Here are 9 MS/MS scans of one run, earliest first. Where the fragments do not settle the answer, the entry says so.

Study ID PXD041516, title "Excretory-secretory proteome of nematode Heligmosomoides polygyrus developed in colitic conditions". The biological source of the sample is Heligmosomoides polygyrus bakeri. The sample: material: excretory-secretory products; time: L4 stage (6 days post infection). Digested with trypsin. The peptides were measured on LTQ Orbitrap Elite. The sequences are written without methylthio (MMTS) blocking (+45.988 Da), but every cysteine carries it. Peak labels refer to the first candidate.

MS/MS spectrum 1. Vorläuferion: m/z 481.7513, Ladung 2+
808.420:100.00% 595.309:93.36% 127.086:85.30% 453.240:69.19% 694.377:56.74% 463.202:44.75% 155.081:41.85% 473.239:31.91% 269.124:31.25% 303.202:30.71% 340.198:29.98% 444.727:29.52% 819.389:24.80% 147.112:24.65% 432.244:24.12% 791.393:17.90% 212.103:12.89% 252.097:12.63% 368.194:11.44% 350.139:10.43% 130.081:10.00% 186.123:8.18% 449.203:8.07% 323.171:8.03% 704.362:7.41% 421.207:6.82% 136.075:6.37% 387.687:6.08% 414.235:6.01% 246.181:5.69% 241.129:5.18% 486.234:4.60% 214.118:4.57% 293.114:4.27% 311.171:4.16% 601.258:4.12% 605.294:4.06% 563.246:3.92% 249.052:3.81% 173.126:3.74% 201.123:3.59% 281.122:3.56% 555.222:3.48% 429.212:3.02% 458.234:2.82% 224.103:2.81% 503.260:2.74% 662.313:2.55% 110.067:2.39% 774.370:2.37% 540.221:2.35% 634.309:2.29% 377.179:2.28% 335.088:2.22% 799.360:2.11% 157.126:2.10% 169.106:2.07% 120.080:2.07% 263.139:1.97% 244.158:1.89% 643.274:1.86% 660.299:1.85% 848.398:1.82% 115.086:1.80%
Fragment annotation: {"147.112": "y1", "246.181": "y2", "303.202": "y3", "432.244": "y4", "595.309": "y5", "694.377": "y6", "808.420": "y7", "453.240": "y8(2+)", "155.081": "b2", "269.124": "b3", "368.194": "b4", "660.299": "b6", "414.235": "y4-H2O", "791.393": "y7-NH3", "444.727": "y8-NH3(2+)", "252.097": "b3-NH3", "643.274": "b6-NH3", "799.360": "b8-NH3", "127.086": "a2", "241.129": "a3", "340.198": "a4", "473.239": "precursor-NH3(2+)", "186.123": "int(NV-CO)", "212.103": "int(PN)", "214.118": "int(NV)", "263.139": "int(VY)", "293.114": "int(YE)", "311.171": "int(PNV)", "377.179": "int(NVY)", "449.203": "int(VYEG)", "136.075": "imm. Y"}
Candidate sequences:
1. GPNVYEGVK (confidence 99%)
PTMs: none

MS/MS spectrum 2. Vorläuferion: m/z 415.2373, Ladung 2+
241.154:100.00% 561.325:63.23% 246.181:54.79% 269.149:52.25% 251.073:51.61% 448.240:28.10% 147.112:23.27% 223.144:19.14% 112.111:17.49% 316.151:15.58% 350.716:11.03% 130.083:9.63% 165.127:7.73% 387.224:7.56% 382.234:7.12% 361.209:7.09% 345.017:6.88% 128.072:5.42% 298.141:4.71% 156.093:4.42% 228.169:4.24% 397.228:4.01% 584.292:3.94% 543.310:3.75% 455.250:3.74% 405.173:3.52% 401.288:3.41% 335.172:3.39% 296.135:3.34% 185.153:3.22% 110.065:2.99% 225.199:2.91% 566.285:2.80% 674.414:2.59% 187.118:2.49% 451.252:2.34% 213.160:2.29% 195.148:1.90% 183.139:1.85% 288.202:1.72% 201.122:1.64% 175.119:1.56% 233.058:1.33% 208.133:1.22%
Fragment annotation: {"147.112": "y1", "246.181": "y2", "361.209": "y3", "448.240": "y4", "561.325": "y5", "674.414": "y6", "269.149": "b2", "382.234": "b3", "584.292": "b5", "228.169": "y2-H2O", "543.310": "y5-H2O", "451.252": "b4-H2O", "566.285": "b5-H2O", "128.072": "a1", "241.154": "a2", "201.122": "int(LS)", "298.141": "int(LSD-H2O)", "316.151": "int(LSD)"}
Candidate sequences:
1. [Delta:H(2)C(2)]-ELLSDVK (confidence 90%)
PTMs: an acetaldehyde adduct on the N-terminus
From protein: Saposin B-type domain-containing protein (HPBE_LOCUS24235, A0A183GNG6)
Position in protein: 33-39
Protein's organism: Heligmosomoides polygyrus

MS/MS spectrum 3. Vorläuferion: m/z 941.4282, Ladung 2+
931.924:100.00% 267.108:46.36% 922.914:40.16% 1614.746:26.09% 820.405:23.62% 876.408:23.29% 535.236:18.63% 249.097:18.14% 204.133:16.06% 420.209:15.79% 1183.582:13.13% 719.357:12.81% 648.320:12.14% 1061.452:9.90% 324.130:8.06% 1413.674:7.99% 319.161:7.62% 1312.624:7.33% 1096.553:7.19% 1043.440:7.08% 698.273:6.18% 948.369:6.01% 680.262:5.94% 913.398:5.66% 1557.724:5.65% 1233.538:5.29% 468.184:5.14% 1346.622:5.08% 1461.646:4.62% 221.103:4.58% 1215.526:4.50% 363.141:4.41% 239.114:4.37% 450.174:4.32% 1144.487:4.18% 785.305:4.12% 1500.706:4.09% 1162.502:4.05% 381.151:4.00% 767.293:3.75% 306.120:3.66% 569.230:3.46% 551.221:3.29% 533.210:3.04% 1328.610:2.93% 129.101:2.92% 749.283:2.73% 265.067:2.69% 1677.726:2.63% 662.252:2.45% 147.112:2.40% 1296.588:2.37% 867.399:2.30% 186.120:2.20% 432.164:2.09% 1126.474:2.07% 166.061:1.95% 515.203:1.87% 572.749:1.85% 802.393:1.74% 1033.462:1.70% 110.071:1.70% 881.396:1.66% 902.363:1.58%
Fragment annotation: {"147.112": "y1", "204.133": "y2", "319.161": "y3", "420.209": "y4", "535.236": "y5", "648.320": "y6", "719.357": "y7", "820.405": "y8", "1096.553": "y10", "1183.582": "y11", "1312.624": "y12", "1413.674": "y13", "1500.706": "y14", "1557.724": "y15", "1614.746": "y16", "876.408": "y17(2+)", "267.108": "b2", "324.130": "b3", "381.151": "b4", "468.184": "b5", "569.230": "b6", "698.273": "b7", "785.305": "b8", "948.369": "b9", "1061.452": "b10", "1162.502": "b11", "1233.538": "b12", "1346.622": "b13", "1461.646": "b14", "1677.726": "b16", "129.101": "y1-H2O", "802.393": "y8-H2O", "867.399": "y17-H2O(2+)", "249.097": "b2-H2O", "306.120": "b3-H2O", "363.141": "b4-H2O", "450.174": "b5-H2O", "551.221": "b6-H2O", "680.262": "b7-H2O", "767.293": "b8-H2O", "1043.440": "b10-H2O", "1144.487": "b11-H2O", "572.749": "b11-H2O(2+)", "1215.526": "b12-H2O", "1328.610": "b13-H2O", "239.114": "a2", "1033.462": "a10", "931.924": "precursor-H2O(2+)", "110.071": "imm. H"}
Candidate sequences:
1. EHGGSTESYITALDTDGK at M+1 (confidence 99%)
PTMs: none

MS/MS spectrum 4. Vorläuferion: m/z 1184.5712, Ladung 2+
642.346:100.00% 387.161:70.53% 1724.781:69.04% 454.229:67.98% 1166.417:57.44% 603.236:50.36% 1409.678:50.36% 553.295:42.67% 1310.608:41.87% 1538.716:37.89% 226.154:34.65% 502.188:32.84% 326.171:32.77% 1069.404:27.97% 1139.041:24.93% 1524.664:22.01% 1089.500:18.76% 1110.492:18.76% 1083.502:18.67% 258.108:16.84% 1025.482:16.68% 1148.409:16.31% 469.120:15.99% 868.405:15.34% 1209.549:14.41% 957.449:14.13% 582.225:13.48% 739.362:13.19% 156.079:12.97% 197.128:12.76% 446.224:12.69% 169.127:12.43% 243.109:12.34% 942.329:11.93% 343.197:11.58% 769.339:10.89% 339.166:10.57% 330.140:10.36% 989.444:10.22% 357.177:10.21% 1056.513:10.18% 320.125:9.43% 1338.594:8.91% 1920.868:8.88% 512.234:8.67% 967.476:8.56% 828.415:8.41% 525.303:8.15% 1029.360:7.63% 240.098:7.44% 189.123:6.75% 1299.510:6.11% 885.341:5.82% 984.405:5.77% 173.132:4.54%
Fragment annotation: {"189.123": "y2", "446.224": "y4", "642.346": "y6", "828.415": "y8", "957.449": "y9", "1056.513": "y10", "1083.502": "y20(2+)", "1025.482": "b9", "1310.608": "b12", "1409.678": "b13", "1538.716": "b14", "1724.781": "b16", "1089.500": "b20(2+)", "1139.041": "b21(2+)", "326.171": "int(EPV)", "339.166": "int(VEQ-H2O)", "357.177": "int(VEQ)", "454.229": "int(PVEQ)", "553.295": "int(PVEQV)"}
Candidate sequences:
1. SLPKPEEEDEGVVEGEPVEQVA at M+2 (confidence 90%)
PTMs: none
From protein: Rab proteins geranylgeranyltransferase component A (HPBE_LOCUS4509, A0A3P7XTD1)
Position in protein: 430-451
Protein's organism: Heligmosomoides polygyrus

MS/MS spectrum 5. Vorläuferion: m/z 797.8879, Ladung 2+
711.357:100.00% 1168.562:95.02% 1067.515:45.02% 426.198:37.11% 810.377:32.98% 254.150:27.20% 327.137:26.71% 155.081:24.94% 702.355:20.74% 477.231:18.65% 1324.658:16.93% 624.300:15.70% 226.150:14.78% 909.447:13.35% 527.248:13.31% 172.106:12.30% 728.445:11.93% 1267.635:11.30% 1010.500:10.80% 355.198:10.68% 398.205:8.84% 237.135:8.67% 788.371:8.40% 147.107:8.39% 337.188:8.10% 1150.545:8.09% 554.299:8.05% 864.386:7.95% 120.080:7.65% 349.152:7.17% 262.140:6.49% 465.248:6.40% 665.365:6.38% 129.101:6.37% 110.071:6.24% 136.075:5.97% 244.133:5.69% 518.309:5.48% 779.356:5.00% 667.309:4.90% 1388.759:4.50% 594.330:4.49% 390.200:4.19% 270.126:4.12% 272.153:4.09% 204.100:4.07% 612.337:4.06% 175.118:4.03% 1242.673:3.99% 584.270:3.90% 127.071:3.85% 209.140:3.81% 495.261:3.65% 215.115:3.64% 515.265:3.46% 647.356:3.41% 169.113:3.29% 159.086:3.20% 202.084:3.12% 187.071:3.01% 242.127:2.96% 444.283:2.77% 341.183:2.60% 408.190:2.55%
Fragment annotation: {"262.140": "y2", "390.200": "y3", "477.231": "y4", "624.300": "y5", "810.377": "y6", "909.447": "y7", "1010.500": "y8", "1067.515": "y9", "1168.562": "y10", "1267.635": "y11", "1324.658": "y12", "711.357": "y13(2+)", "426.198": "b5", "527.248": "b6", "584.270": "b7", "129.101": "y1-H2O", "244.133": "y2-H2O", "1150.545": "y10-H2O", "702.355": "y13-H2O(2+)", "408.190": "b5-H2O", "667.309": "b8-H2O", "398.205": "a5", "788.371": "precursor-H2O(2+)", "155.081": "int(PG)", "254.150": "int(PGV)", "355.198": "int(PGVT)", "120.080": "imm. F"}
Candidate sequences:
1. GDPGVTGTVWFSQDK at M+1 (confidence 90%)
PTMs: none

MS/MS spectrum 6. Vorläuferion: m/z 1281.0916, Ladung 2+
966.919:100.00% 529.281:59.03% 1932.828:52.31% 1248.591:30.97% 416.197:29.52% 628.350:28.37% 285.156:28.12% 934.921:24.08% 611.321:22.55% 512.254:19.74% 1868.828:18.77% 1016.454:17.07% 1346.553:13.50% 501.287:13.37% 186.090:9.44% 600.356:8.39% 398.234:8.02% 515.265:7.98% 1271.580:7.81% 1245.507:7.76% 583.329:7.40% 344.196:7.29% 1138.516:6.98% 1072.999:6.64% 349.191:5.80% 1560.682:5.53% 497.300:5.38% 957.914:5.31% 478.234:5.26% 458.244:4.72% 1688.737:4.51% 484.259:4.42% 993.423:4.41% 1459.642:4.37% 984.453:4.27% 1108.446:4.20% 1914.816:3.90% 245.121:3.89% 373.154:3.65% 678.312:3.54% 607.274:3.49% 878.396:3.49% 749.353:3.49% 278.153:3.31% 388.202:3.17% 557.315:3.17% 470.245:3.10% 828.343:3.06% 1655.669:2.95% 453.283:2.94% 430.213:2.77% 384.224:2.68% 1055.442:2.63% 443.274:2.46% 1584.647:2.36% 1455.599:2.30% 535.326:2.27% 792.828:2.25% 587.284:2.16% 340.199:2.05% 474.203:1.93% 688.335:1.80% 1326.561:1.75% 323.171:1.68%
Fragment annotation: {"278.153": "y2", "349.191": "y3", "478.234": "y4", "607.274": "y5", "678.312": "y6", "749.353": "y7", "878.396": "y8", "993.423": "y9", "1108.446": "y10", "1245.507": "y11", "1346.553": "y12", "1459.642": "y13", "1560.682": "y14", "1688.737": "y16", "1932.828": "y18", "966.919": "y18(2+)", "1016.454": "y19(2+)", "1072.999": "y20(2+)", "1138.516": "y21(2+)", "186.090": "b2", "285.156": "b3", "416.197": "b4", "529.281": "b5", "628.350": "b6", "1868.828": "y18-CH4SO", "1914.816": "y18-H2O", "934.921": "y18-CH4SO(2+)", "957.914": "y18-H2O(2+)", "984.453": "y19-CH4SO(2+)", "512.254": "b5-NH3", "611.321": "b6-NH3", "388.202": "a4", "501.287": "a5", "600.356": "a6", "1248.591": "precursor-CH4SO(2+)", "1271.580": "precursor-H2O(2+)", "373.154": "int(PM[Oxidation]GA)", "458.244": "int(NVML)", "474.203": "int(PM[Oxidation]GAT)", "587.284": "int(PM[Oxidation]GATI)"}
Candidate sequences:
1. ANVMLVPM[Oxidation]GATITHDDEAAEEAMK at M+1 (confidence 70%)
2. ANVMLVP[Oxidation]MGATITHDDEAAEEAMK at M+1 (confidence 30%)
The peaks do not settle the modification site.
From protein: Venom allergen/ancylostoma secreted protein-like 7 isoform 1 (G4XWX4)
Position in protein: 107-130
Protein's organism: Heligmosomoides polygyrus

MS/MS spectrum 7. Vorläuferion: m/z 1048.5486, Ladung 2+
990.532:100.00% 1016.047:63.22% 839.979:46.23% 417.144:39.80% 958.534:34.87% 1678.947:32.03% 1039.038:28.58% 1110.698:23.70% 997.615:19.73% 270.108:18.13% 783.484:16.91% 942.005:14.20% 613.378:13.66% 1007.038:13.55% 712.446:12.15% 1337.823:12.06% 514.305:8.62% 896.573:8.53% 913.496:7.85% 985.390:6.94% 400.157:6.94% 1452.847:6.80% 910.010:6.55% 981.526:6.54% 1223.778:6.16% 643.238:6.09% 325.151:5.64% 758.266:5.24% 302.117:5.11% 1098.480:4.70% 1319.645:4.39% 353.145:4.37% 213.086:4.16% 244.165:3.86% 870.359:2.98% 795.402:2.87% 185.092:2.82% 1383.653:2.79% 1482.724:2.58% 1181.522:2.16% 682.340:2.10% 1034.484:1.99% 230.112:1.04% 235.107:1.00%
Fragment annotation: {"244.165": "y2", "514.305": "y4", "613.378": "y5", "712.446": "y6", "783.484": "y7", "896.573": "y8", "997.615": "y9", "1110.698": "y10", "1223.778": "y11", "1337.823": "y12", "1452.847": "y13", "1678.947": "y15", "839.979": "y15(2+)", "913.496": "y16(2+)", "942.005": "y17(2+)", "990.532": "y18(2+)", "213.086": "b2", "270.108": "b3", "417.144": "b4", "643.238": "b6", "758.266": "b7", "985.390": "b9", "1098.480": "b10", "1383.653": "b13", "1482.724": "b14", "910.010": "y17-CH4SO(2+)", "958.534": "y18-CH4SO(2+)", "981.526": "y18-H2O(2+)", "353.145": "b4-CH4SO", "1034.484": "b10-CH4SO", "1181.522": "b11-H2O", "1319.645": "b13-CH4SO", "185.092": "a2", "1016.047": "precursor-CH4SO(2+)", "1039.038": "precursor-H2O(2+)", "302.117": "int(PGM[Oxidation])", "682.340": "int(PEDNIL)"}
Candidate sequences:
1. DPGM[Oxidation]PEDNILTLAVVNRPK at M+1 (confidence 99%)
PTMs: oxidation on M4
From protein: Venom allergen/ancylostoma secreted protein-like 3 isoform 1 (G4XWX0)
Position in protein: 362-380
Protein's organism: Heligmosomoides polygyrus

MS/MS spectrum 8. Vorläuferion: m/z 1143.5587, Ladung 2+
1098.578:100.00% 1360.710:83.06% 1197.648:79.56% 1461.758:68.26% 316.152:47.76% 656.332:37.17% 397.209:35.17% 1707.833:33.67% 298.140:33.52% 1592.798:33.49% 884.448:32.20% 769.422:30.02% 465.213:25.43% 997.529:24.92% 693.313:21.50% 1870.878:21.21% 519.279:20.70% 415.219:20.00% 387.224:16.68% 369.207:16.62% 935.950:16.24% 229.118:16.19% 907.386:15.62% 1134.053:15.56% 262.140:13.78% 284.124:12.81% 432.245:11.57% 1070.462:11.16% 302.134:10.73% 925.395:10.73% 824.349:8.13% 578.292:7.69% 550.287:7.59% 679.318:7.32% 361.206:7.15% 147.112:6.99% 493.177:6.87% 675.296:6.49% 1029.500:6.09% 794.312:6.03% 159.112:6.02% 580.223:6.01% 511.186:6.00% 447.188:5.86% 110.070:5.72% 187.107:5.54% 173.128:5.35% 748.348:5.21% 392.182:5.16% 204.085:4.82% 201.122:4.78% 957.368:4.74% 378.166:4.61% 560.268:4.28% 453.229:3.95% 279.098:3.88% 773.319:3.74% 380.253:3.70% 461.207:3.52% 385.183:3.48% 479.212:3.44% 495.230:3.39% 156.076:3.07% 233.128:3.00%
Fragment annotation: {"147.112": "y1", "262.140": "y2", "361.206": "y3", "432.245": "y4", "519.279": "y5", "656.332": "y6", "769.422": "y7", "884.448": "y8", "997.529": "y9", "1098.578": "y10", "1197.648": "y11", "1360.710": "y12", "1461.758": "y13", "1592.798": "y14", "1707.833": "y15", "1870.878": "y16", "935.950": "y16(2+)", "229.118": "b2", "316.152": "b3", "415.219": "b4", "693.313": "b6", "824.349": "b7", "925.395": "b8", "298.140": "b3-H2O", "397.209": "b4-H2O", "560.268": "b5-H2O", "675.296": "b6-H2O", "907.386": "b8-H2O", "1070.462": "b9-H2O", "201.122": "a2", "387.224": "a4", "1134.053": "precursor-H2O(2+)", "159.112": "int(SV-CO)", "187.107": "int(SV)", "279.098": "int(YD)", "284.124": "int(DSV-H2O)", "302.134": "int(DSV)", "378.166": "int(VYD)", "495.230": "int(MTYV)", "511.186": "int(YDMT)", "110.070": "imm. H"}
Candidate sequences:
1. IDSVYDMTYVTLDIHSAVDK at M+1 (confidence 99%)
PTMs: none
From protein: Transthyretin-related-1 (ttr-1, G3C8V9)
Position in protein: 107-126
Protein's organism: Heligmosomoides polygyrus

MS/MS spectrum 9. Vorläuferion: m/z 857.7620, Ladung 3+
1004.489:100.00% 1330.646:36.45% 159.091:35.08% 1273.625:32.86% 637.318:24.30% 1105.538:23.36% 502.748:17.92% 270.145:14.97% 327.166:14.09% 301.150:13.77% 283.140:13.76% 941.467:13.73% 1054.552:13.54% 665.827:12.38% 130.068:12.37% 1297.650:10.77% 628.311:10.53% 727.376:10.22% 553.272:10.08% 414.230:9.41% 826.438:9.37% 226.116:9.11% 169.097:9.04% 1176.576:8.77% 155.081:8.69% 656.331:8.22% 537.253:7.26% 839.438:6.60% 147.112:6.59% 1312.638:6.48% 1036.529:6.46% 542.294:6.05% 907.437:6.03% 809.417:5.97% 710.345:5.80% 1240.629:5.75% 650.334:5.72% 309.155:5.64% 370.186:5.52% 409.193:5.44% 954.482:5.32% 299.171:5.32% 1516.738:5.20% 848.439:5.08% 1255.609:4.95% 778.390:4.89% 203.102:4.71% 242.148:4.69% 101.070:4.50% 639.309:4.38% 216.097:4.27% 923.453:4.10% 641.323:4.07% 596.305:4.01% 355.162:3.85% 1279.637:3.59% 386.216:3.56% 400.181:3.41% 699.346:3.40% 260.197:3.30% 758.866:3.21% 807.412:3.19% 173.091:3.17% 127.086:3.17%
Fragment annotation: {"147.112": "y1", "260.197": "y2", "409.193": "y3", "537.253": "y4", "650.334": "y5", "778.390": "y6", "907.437": "y7", "1004.489": "y8", "502.748": "y8(2+)", "1105.538": "y9", "553.272": "y9(2+)", "1176.576": "y10", "1273.625": "y11", "637.318": "y11(2+)", "1330.646": "y12", "665.827": "y12(2+)", "1516.738": "y13", "758.866": "y13(2+)", "173.091": "b2", "301.150": "b3", "414.230": "b4", "542.294": "b5", "656.331": "b6", "727.376": "b7", "826.438": "b8", "941.467": "b9", "1054.552": "b10", "1240.629": "b11", "1297.650": "b12", "1255.609": "y11-H2O", "628.311": "y11-H2O(2+)", "1312.638": "y12-H2O", "155.081": "b2-H2O", "283.140": "b3-H2O", "639.309": "b6-NH3", "710.345": "b7-NH3", "809.417": "b8-NH3", "923.453": "b9-H2O", "1279.637": "b12-H2O", "169.097": "int(PA)", "226.116": "int(GPA)", "242.148": "int(QL)", "270.145": "int(PAT)", "327.166": "int(GPAT)", "355.162": "int(PEQ)", "400.181": "int(NAVD)", "596.305": "int(PEQLQ)", "101.070": "imm. Q", "159.091": "imm. W"}
Candidate sequences:
1. ATQLQNAVDLWGPATPEQLQCLK at M+1 (confidence 99%)
PTMs: only the fixed ones
From protein: Lysozyme-1 (lys-1, G3C8W1)
Position in protein: 23-45
Protein's organism: Heligmosomoides polygyrus